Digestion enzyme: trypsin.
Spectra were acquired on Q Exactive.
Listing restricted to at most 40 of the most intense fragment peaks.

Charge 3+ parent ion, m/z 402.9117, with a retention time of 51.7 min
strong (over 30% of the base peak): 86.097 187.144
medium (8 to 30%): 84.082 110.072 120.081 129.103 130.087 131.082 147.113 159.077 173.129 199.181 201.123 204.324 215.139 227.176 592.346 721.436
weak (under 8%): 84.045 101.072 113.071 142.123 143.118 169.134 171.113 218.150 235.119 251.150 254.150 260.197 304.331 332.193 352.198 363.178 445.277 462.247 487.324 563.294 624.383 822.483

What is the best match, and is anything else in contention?
1. ASLLTPHQVLK | very high

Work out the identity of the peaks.
  84.045 immonium Q-NH3
  84.082 immonium K-NH3
  86.097 immonium L/I
  101.072 immonium Q
  110.072 immonium H
  129.103 y1-H2O
  130.087 y1-NH3
  131.082 a2
  147.113 y1
  159.077 b2
  173.129 internal SL-CO
  187.144 internal LT-CO
  199.181 internal LL-CO
  201.123 internal SL
  215.139 internal LT
  227.176 internal LL
  235.119 internal PH
  254.150 b3-H2O
  260.197 y2
  363.178 internal PHQ
  462.247 internal PHQV
  487.324 y4
  624.383 y5
  721.436 y6
  822.483 y7

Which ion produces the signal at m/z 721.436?
The ion at m/z 721.436 is y6, corresponding to the last 6 residues (PHQVLK), charge 1+.

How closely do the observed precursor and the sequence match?
We calculate m/z 402.9117, so the error is +0.1 ppm.

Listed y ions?
y1, y2, y4, y5, y6 and y7.